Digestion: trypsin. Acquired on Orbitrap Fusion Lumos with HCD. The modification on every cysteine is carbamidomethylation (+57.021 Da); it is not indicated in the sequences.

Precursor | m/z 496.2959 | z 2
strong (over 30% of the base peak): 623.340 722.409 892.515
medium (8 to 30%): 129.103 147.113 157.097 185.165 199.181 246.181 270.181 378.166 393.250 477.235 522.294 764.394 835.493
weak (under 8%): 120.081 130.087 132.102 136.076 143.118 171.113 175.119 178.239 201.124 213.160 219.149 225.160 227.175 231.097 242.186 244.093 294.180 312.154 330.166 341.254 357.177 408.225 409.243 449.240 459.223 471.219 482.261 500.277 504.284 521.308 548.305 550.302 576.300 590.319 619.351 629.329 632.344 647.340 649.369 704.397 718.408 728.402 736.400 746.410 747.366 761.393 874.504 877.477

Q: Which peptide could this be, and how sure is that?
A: VGLVTEFVK
Est. probability: 0.99

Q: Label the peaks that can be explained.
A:
120.081: imm(F)
129.103: a2
130.087: y1-NH3
143.118: GL-CO internal
147.113: y1
157.097: b2
171.113: GL internal
185.165: LV-CO internal
201.124: VT internal
213.160: LV internal
231.097: TE internal
242.186: a3
246.181: y2
270.181: b3
312.154: VTE-H2O internal
330.166: VTE internal
378.166: TEF internal
393.250: y3
409.243: y7-H2O²⁺
477.235: VTEF internal
504.284: y4-H2O
522.294: y4
623.340: y5
704.397: y6-H2O
722.409: y6
728.402: b7-H2O
746.410: b7
835.493: y7
874.504: y8-H2O
892.515: y8